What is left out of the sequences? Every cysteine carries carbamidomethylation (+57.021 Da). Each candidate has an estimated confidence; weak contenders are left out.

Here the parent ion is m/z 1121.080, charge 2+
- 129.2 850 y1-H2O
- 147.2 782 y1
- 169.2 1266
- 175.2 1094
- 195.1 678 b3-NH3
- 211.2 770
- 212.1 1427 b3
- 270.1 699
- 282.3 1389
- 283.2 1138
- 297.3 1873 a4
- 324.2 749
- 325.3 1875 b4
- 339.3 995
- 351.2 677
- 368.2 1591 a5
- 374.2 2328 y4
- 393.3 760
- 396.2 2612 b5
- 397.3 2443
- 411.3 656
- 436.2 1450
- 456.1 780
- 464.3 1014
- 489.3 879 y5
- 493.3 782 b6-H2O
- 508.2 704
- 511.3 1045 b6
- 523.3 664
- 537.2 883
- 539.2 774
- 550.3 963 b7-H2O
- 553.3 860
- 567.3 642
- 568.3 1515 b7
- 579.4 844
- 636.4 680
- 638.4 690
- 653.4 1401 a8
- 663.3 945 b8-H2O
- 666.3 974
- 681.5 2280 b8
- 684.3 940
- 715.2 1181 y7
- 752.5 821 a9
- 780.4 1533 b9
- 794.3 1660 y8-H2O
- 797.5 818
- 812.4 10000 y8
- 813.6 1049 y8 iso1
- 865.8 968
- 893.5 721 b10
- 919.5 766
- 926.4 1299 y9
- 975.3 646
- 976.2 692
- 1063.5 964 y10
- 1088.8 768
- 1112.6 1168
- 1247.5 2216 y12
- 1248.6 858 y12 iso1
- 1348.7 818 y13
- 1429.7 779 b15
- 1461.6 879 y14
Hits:
1) GGPLADGIVITPSHNPPEDGGIK | 99%
Elemental formula: C98H157N27O33
Calculated mass: 2240.1437 Da
Share of listed intensity explained: 62%
Cleavages seen: 16 of 22
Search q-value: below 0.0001
Observed mass: 2240.145 Da
Order not shown by the fragments: G1-P3, P12-S13, P17-E18, G20-I22

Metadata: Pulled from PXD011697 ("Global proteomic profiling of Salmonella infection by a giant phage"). This one is from Salmonella phage SPN3US. Sample details: material: cells; medium: M9CA medium with glucose. The peptides come from proteins digested with trypsin. The data come from Orbitrap Fusion Lumos. MS2 resolution: low (0.5 m/z tolerance).